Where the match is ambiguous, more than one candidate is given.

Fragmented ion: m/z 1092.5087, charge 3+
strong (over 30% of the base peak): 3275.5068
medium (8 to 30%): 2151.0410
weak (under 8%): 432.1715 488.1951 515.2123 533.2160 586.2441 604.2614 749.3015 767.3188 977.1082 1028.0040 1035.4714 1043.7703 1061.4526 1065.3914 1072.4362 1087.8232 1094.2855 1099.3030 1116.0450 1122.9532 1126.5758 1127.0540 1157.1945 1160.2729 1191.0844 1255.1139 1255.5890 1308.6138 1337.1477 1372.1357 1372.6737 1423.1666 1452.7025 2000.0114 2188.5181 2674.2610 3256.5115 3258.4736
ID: SSQETAYQETPFQDLVTQNRPSQDSQYK
Confidence: 60%
Precursor neutral mass: 3274.504 Da
Fragment annotation: b4+ 432.17 | b5-H2O+ 515.21 | b5+ 533.22 | b6-H2O+ 586.24 | b6+ 604.26 | b7-H2O+ 749.30 | b7+ 767.32 | y20++ 1191.08 | y21++ 1255.11 | y23++ 1372.14 | y18+ 2151.04 | prec+ 3275.51

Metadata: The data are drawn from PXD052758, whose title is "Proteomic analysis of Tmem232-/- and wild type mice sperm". The sample material stems from Mus musculus. The study asks how loss of the transmembrane protein TMEM232 causes immotile, malformed sperm and male infertility in mice. Sperm from caudal epididymides of three Tmem232 knockout and three wild-type adult mice were compared by TMT-labelled quantitative proteomics. The digestion used trypsin. Acquired on timsTOF Pro. Where isotope peaks gave a fragment's charge, it was converted to its singly charged m/z.